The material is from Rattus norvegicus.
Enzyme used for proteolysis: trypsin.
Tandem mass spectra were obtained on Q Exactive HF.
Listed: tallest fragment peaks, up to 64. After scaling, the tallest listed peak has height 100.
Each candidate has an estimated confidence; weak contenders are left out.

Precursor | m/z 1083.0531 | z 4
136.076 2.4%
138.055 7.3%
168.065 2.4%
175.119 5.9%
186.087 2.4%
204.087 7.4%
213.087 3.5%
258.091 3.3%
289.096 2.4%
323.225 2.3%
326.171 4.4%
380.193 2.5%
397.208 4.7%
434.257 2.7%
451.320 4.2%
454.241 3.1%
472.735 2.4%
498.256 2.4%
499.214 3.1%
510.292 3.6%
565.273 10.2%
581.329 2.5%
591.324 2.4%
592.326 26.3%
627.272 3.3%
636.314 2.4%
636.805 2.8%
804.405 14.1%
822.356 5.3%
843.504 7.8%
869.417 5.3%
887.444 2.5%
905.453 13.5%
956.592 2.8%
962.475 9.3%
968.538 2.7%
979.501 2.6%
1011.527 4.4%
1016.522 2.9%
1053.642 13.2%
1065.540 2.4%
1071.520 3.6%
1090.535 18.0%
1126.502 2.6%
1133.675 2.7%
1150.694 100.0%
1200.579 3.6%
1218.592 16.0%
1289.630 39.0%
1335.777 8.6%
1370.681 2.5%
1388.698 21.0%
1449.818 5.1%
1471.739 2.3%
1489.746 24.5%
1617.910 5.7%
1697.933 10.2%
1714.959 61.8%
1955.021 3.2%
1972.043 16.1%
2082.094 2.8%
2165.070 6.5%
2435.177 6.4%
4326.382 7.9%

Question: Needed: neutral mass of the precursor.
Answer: Using (m/z − 1.00728) × 4, the mass is 4328.183 Da.

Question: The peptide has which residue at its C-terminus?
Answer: Residue: arginine (R).

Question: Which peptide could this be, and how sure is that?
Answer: [+304.2071]-EGTPDTGQQAVTPDLALAC[+57.0215]QPC[+57.0215]PPANGQPPLGSLQALVR (confident)

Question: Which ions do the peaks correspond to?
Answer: 175.119 is y1, 843.504 is y8, 956.592 is y9, 1053.642 is y10, 1150.694 is y11, 1335.777 is y13, 1449.818 is y14, 1617.910 is y16, 1714.959 is y17, 1972.043 is y19, 434.257 is b1, 592.326 is b3, 804.405 is b5, 905.453 is b6, 962.475 is b7, 1090.535 is b8, 1218.592 is b9, 1289.630 is b10, 1388.698 is b11, 1489.746 is b12, 1133.675 is y11-17, 1697.933 is y17-17, 1955.021 is y19-17, 2082.094 is y20-18, 887.444 is b6-18, 1200.579 is b9-18, 1370.681 is b11-18, 1471.739 is b12-18, 186.087 is internal GQ, 213.087 is internal PD, 258.091 is internal PC[+57.0215], 289.096 is internal C[+57.0215]Q, 326.171 is internal PDL, 380.193 is internal PPAN, 397.208 is internal PDLA, 499.214 is internal PDTGQ, 510.292 is internal PDLAL, 565.273 is internal PPANGQ, 581.329 is internal PDLALA, 627.272 is internal PDTGQQ

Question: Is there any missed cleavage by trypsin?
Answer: The peptide contains none.

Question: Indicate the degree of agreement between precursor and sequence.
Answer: By calculation the m/z is 1083.0536, which means an error of -0.5 ppm.